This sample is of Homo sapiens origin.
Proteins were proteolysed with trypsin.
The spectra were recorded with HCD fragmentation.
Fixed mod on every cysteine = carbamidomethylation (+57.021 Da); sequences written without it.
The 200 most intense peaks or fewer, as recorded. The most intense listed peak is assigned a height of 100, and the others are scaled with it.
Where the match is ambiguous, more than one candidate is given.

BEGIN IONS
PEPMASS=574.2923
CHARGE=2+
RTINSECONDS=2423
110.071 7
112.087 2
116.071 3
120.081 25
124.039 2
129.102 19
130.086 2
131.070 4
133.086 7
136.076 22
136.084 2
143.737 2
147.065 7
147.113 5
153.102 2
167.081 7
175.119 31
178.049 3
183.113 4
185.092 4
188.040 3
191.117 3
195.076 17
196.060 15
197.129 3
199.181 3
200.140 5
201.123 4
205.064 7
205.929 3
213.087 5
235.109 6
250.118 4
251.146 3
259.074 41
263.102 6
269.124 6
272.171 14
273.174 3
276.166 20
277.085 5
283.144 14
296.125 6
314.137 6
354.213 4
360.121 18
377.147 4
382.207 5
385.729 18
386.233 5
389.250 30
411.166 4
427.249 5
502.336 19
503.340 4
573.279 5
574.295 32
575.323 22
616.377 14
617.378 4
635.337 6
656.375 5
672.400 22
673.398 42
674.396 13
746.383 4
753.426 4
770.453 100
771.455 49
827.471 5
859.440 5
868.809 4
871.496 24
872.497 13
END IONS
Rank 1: EM[Oxidation]TPGNILTR (99%)
Theoretical neutral mass: 1146.5703 Da
Precursor mass error: -0.2 ppm
Intensity explained: 61%
Protein: Sodium-coupled neutral amino acid transporter 7 (SLC38A7, Q9NVC3)
Protein positions: 228-237
Observed mass: 1146.570 Da
Order not shown by the fragments: E1-M2
Fragment assignments: 112.087 (imm. R-NH3), 175.119 (y1), 213.087 (b2-CH4SO), 259.074 (b2-H2O), 269.124 (internal PGN), 276.166 (y2), 277.085 (b2), 314.137 (b3-CH4SO), 360.121 (b3-H2O), 382.207 (internal PGNI), 385.729 (y7^2), 386.233 (y7^2 13C), 389.250 (y3), 427.249 (y8-H2O^2), 502.336 (y4), 503.340 (y4 13C), 574.295 (precursor^2), 616.377 (y5), 617.378 (y5 13C), 656.375 (y6-NH3), 673.398 (y6), 674.396 (y6 13C), 753.426 (y7-NH3), 770.453 (y7), 771.455 (y7 13C), 871.496 (y8), 872.497 (y8 13C)